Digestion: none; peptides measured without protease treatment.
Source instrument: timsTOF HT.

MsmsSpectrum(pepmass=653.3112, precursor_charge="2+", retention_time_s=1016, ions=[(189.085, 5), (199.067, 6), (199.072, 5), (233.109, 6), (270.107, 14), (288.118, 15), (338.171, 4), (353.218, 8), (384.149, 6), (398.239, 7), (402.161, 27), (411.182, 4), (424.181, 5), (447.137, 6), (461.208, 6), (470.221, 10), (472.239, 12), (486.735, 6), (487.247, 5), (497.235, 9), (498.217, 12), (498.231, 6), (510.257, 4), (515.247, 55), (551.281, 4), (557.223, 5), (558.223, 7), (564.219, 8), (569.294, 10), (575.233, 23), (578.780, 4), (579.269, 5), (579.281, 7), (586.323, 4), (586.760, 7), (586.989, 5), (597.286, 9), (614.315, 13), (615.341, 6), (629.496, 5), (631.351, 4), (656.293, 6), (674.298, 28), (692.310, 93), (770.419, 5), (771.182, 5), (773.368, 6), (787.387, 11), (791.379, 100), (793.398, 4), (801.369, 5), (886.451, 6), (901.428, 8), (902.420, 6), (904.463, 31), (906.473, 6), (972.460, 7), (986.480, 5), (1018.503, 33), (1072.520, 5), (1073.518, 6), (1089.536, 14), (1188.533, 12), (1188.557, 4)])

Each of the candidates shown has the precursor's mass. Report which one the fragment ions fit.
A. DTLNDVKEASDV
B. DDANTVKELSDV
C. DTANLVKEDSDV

DTANLVKEDSDV, candidate C.

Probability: 0.99
Peak assignments: 189.085 = a2 | 199.072 = b2-H2O | 233.109 = y2 | 270.107 = b3-H2O | 288.118 = b3 | 384.149 = b4-H2O | 398.239 = internal ANLV | 402.161 = b4 | 447.137 = internal EDSD | 472.239 = internal VKED | 497.235 = b5-H2O | 498.217 = b5-NH3 | 515.247 = b5 | 564.219 = y5 | 586.323 = a6 | 597.286 = b6-NH3 | 614.315 = b6 | 674.298 = y6-H2O | 692.310 = y6 | 773.368 = y7-H2O | 791.379 = y7 | 886.451 = y8-H2O | 904.463 = y8 | 986.480 = b9 | 1018.503 = y9 | 1072.520 = y10-NH3 | 1073.518 = b10 | 1089.536 = y10 | 1188.533 = b11